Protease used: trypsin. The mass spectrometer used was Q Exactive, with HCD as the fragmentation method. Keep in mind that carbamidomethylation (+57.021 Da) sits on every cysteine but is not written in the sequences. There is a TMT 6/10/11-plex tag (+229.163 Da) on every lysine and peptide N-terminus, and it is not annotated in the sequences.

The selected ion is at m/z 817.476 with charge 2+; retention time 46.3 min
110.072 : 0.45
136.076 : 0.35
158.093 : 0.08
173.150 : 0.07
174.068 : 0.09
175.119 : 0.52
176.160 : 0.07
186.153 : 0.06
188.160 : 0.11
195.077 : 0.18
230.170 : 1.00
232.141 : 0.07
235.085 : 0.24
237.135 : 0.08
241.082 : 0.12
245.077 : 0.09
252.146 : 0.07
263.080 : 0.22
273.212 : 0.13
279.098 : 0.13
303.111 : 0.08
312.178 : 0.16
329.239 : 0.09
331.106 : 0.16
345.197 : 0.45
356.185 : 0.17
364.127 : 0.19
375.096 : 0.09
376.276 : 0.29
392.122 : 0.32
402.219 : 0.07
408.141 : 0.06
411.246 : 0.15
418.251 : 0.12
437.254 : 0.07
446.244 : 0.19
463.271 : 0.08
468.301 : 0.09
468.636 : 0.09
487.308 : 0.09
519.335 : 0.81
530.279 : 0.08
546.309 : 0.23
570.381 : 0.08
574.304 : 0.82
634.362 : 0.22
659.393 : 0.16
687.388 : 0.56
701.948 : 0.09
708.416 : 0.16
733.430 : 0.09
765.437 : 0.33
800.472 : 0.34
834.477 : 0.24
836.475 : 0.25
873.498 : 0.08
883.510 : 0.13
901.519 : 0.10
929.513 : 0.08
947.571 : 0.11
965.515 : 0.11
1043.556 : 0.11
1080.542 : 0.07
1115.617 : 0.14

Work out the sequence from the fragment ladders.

The neutral mass of the precursor (m/z 817.476, 2+) is 1632.937 Da.

y series | from C-terminus | start H2O + H+ (19.018):
y1 376.276: +357.258 = K(+229.16)
y2 519.335: +143.059 = E(+14.02)
y3 634.362: +115.027 = D
y4 733.430: +99.068 = V
y5 834.477: +101.047 = T
Interval from the last y ion to the full peptide (MH+): 799.47 = a stretch that the mass alone does not identify

b series, N-terminal end first, starting from the mass of a proton (1.007):
b1 345.197: +344.190 = D with the terminal +229.16
b2 446.244: +101.047 = T
b3 574.304: +128.060 = Q
b4 687.388: +113.084 = L/I
b5 800.472: +113.084 = L/I
b6 901.519: +101.047 = T
b8 1115.617: +214.098 = a gap that fits D + V (order open)
Remainder from the last b ion to MH+ minus water: 500.32 = a stretch that the mass alone does not identify

The assignment is DTQLITVDE(+14.02)K, and calculation gives its mass as 1632.934 Da. These steps cannot tell L from I.

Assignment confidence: strong, 90%
Peak labels: y1 at 376.276 | y2 at 519.335 | y3 at 634.362 | y4 at 733.430 | y5 at 834.477 | b1 at 345.197 | b2 at 446.244 | b3 at 574.304 | b4 at 687.388 | b5 at 800.472 | b6 at 901.519 | b8 at 1115.617 | b6-H2O at 883.510 | a2 at 418.251 | a3 at 546.309 | a4 at 659.393 | cleaved tag at 230.170